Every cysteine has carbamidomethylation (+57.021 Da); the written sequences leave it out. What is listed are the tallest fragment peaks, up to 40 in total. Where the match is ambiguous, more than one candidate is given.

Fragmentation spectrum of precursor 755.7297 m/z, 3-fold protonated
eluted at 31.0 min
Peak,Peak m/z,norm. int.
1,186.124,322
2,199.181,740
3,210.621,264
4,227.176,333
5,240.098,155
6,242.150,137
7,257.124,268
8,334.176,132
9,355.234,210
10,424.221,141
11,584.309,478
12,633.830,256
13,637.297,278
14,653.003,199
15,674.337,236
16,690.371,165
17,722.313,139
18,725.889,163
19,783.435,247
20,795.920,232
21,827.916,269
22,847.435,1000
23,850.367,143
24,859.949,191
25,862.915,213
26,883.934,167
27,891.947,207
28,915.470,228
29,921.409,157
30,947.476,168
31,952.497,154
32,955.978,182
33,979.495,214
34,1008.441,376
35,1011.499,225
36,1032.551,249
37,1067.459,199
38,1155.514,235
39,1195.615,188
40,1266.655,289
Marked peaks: 637.297 y6+; 847.435 y8+; 424.221 y8++; 1032.551 y10+; 1195.615 y11+; 1266.655 y12+; 633.830 y12++; 690.371 y13++; 725.889 y14++; 827.916 y16++; 891.947 y17++; 955.978 y18++; 227.176 b2+; 355.234 b3+; 783.435 y8-CH4SO+; 795.920 y16-CH4SO++; 859.949 y17-CH4SO++; 1011.499 y19-NH3++; 199.181 a2+; 186.124 int GK; 242.150 int LQ; 257.124 int QQ
Top candidate: LLQQQGM(ox)AIAYGKPIGTAM(ox)NK
Estimated confidence: 99%
Close rivals: -
Mods: oxidation on M7 and oxidation on M19
Precursor mass error: +0.7 ppm
Explained intensity: 62%
Bonds covered: 11 of 20
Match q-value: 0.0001
Organism: Synechocystis sp.
Observed mass: 2264.167 Da
Looks chimeric with: LNQFSAQASEEMR/2 at m/z 755.85, with 722.313 y6+; 850.367 y7+; 921.409 y8+; 1008.441 y9+; 1155.514 y10+

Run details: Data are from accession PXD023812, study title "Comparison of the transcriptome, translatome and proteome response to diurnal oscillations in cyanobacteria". Sample from Synechocystis sp. PCC 6803 substr. GT-I. Sample conditions: strain: PCC 6803 substrain GT-I; material: cells; medium: BG-11; setting: turbidostat photobioreactor, artificial day-night light regime, 7% CO2. Digested with trypsin. Run on Q Exactive HF, fragmented with HCD.